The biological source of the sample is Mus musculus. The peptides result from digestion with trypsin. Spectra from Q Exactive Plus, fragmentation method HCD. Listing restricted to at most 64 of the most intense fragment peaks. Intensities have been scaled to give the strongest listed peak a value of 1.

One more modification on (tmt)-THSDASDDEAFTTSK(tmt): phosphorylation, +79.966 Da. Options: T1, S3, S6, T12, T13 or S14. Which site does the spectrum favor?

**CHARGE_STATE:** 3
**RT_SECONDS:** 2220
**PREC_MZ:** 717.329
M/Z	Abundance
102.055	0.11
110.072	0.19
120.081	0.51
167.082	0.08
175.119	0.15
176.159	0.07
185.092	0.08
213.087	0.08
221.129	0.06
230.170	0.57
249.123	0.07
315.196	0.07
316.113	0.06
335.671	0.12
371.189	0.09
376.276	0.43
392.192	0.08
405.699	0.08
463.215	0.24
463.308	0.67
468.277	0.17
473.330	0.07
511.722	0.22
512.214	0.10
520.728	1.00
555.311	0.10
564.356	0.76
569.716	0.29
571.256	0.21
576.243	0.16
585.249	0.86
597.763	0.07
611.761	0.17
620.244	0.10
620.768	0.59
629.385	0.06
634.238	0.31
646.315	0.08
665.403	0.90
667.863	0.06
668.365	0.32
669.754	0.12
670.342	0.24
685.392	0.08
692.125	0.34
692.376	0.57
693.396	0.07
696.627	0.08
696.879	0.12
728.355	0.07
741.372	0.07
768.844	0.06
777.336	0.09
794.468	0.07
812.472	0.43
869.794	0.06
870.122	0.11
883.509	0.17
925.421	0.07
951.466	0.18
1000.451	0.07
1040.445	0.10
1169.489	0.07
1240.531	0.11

Result: site S6, (tmt)-THSDAS(ph)DDEAFTTSK(tmt). Ion(s) b4 2+ at 335.671, b3 at 555.311 and b4 at 670.342: match for S6, no match for S3. For b4 2+ at 335.671, b2 at 468.277 and b4 at 670.342, S6 gives a match and placement on T1 gives none. Ion(s) b9 2+ at 634.238, y4 at 665.403 and y5 at 812.472: match for S6, no match for T12.

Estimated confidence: 0.99
Ions assigned:
102.055,imm E
110.072,imm H
120.081,imm F
221.129,internal-FT-CO
230.170,tag ion
249.123,internal-FT
316.113,internal-DEA
335.671,b4 2+
371.189,b5 2+
376.276,y1
405.699,b6-H3PO4 2+
463.215,b7-H3PO4 2+
463.308,y2
468.277,b2
520.728,b8-H3PO4 2+
555.311,b3
564.356,y3
569.716,b8 2+
585.249,b9-H3PO4 2+
620.768,b10-H3PO4 2+
634.238,b9 2+
665.403,y4
669.754,b10 2+
670.342,b4
741.372,b5
794.468,y5-H2O
812.472,y5
883.509,y6
925.421,b7-H3PO4
1040.445,b8-H3PO4
1169.489,b9-H3PO4
1240.531,b10-H3PO4